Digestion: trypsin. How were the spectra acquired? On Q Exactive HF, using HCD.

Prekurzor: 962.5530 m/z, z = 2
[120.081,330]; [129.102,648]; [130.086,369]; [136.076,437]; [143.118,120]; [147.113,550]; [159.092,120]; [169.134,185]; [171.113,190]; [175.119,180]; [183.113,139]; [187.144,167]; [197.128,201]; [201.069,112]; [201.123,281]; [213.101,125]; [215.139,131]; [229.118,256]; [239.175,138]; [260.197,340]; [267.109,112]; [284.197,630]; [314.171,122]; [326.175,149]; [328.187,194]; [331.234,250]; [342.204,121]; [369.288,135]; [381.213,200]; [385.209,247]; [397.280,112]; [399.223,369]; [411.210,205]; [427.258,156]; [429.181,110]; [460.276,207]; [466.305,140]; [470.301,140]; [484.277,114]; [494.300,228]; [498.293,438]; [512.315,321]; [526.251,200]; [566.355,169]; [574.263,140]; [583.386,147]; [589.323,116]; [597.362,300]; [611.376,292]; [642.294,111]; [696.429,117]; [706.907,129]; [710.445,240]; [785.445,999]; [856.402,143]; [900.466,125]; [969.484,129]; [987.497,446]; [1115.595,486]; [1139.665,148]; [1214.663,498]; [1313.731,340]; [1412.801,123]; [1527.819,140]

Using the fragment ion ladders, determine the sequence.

The precursor at m/z 962.5530 with charge 2+ has a neutral mass of 1923.091 Da.

y series, C-terminal residue first, counted from water plus a proton (19.018):
y1 147.113: +128.095 = K
y2 260.197: +113.084 = L/I
y3 331.234: +71.037 = A
y4 460.276: +129.042 = E
y5 589.323: +129.047 = E
y7 785.445: +196.122 = perhaps P + V (order unknown)
y8 900.466: +115.021 = D
y9 987.497: +87.031 = S
y10 1115.595: +128.098 = K
y11 1214.663: +99.068 = V
y12 1313.731: +99.068 = V
y13 1412.801: +99.070 = V
y14 1527.819: +115.018 = D
From: last y ion; to: whole peptide (MH+); difference: 396.28 = residues left unassigned

Reading the b ions from the N-terminus, with a proton (1.007) as the start:
b2 171.113: +170.106 = perhaps A + V, or G + L/I (order unknown)
b3 284.197: +113.084 = L/I
b4 397.280: +113.083 = L/I
b6 611.376: +214.096 = perhaps D + V (order unknown)
b7 710.445: +99.069 = V
b(n) 1139.665: +429.220 = residues left unassigned

The steps fix (170.106 Da)LLDVVVKSD(196.122 Da)EEALK, where a mass stands for residues that they leave open. I and L are not distinguished.

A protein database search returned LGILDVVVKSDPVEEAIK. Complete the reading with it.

170.106 Da is LG, whose residues add up to 170.106.
196.122 Da is PV, whose residues add up to 196.121.
Its calculated mass is 1923.093 Da, and the precursor gives 1923.091.

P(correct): 0.99
Peak labels:
ion	m/z
y1-H2O	129.102
y1-NH3	130.086
a2	143.118
y1	147.113
internal-PV-CO	169.134
b2	171.113
internal-PV	197.128
internal-LD-CO	201.123
internal-LD	229.118
y2	260.197
b3	284.197
internal-DVV	314.171
internal-LDV	328.187
y3	331.234
internal-ILD	342.204
a4	369.288
b4	397.280
internal-GILD	399.223
internal-LDVV	427.258
y4	460.276
b5-H2O	494.300
internal-PVEEA	526.251
a6	583.386
y5	589.323
b6	611.376
y13 2+	706.907
b7	710.445
y7	785.445
y8	900.466
y9-H2O	969.484
y9	987.497
y10	1115.595
b11	1139.665
y11	1214.663
y12	1313.731
y13	1412.801
y14	1527.819